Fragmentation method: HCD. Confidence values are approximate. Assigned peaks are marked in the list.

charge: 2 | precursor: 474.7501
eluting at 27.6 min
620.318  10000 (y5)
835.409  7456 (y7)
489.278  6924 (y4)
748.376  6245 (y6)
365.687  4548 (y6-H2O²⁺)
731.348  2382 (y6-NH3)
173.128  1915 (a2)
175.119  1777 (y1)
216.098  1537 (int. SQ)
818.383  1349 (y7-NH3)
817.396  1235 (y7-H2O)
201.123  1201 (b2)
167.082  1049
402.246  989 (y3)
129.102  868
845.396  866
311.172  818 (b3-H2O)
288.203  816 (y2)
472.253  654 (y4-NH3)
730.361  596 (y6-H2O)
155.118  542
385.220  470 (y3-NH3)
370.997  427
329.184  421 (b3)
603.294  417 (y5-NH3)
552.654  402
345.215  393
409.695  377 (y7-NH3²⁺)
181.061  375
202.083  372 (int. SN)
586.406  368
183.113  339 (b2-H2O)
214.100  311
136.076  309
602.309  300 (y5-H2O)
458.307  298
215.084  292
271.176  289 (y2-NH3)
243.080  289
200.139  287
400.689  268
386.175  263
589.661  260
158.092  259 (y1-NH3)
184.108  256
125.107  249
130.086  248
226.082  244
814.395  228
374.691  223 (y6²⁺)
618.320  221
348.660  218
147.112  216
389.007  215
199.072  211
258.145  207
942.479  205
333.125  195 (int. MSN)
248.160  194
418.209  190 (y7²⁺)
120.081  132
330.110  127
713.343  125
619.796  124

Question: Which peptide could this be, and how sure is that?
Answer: LSQMSNLR
Estimated confidence: 99%